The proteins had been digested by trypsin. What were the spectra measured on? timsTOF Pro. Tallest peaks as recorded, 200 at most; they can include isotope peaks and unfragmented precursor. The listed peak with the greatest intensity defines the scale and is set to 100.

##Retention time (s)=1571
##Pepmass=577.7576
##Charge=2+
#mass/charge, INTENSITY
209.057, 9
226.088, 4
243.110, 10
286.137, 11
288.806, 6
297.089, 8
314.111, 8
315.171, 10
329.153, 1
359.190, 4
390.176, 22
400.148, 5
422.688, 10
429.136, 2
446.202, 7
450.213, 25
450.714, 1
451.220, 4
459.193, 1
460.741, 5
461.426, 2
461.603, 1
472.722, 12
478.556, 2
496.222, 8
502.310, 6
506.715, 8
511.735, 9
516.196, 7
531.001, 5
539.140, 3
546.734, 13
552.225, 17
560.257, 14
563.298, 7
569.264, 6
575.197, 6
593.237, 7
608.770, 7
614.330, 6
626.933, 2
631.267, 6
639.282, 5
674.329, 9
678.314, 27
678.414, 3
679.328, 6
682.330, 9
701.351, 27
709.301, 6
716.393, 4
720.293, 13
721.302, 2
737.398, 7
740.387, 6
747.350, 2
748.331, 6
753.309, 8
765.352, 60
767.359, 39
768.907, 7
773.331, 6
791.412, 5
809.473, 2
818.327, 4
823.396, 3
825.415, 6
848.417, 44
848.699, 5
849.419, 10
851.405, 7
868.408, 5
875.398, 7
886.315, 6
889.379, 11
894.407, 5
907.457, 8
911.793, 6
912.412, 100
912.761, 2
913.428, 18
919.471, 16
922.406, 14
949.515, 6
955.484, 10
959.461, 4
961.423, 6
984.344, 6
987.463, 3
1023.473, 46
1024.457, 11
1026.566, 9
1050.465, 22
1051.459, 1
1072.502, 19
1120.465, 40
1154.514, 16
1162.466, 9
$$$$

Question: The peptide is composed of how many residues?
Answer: Its length is 9 residues.

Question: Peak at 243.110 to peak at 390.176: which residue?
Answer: Delta = 147.066; match: phenylalanine (F) (residue mass 147.068).

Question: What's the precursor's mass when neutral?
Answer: 1153.501 Da [(m/z − 1.00728) × 2].

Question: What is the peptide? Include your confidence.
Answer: {"NQFSDLM(+15.99)QR": "firm"}

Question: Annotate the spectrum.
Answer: 243.110 -> b2, 390.176 -> b3, 450.213 -> y3, 451.220 -> y3 13C, 459.193 -> b4-H2O, 511.735 -> y8-H2O^2, 563.298 -> y4, 569.264 -> parent-NH3^2, 575.197 -> b5-NH3, 678.314 -> y5, 701.351 -> y6-CH4SO, 747.350 -> y6-H2O, 748.331 -> y6-NH3, 765.352 -> y6, 894.407 -> y7-H2O, 912.412 -> y7, 1023.473 -> y8-NH3

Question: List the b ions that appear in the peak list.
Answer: b2 and b3.

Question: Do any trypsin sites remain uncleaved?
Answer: No missed sites.